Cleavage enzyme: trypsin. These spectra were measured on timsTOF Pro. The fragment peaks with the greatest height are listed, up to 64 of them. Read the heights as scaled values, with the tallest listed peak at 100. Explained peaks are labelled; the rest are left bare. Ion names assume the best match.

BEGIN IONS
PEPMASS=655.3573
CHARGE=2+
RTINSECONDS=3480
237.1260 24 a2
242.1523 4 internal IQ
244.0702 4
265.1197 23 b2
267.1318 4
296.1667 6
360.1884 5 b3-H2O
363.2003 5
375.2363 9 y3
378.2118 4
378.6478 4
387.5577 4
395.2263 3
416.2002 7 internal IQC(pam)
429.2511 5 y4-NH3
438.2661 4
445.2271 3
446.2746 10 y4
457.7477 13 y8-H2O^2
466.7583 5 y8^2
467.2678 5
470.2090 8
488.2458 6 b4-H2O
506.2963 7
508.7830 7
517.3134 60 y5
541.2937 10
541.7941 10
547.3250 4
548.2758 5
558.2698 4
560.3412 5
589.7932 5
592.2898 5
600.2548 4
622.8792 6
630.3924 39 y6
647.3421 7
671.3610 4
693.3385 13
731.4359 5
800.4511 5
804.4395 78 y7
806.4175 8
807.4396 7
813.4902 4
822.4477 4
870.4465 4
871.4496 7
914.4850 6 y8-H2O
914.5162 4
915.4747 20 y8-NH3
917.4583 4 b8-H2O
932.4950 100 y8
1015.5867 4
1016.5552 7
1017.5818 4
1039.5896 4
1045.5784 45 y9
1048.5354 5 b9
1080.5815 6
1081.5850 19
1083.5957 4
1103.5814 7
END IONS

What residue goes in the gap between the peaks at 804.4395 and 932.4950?
The gap equals 128.0555 and corresponds to glutamine (Q), which has a residue mass of 128.0586.

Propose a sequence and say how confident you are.
TYIQC(pam)IAAISR, 99%

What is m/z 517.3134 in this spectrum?
That's y5 at m/z 517.3134, in other words the last 5 residues (AAISR), charge 1+.

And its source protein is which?
Cullin-associated NEDD8-dissociated protein 1 (CAND1, Q86VP6), residues 233 to 243.

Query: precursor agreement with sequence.
Theoretical m/z 655.3503; mass error +10.7 ppm.

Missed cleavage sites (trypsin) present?
Zero.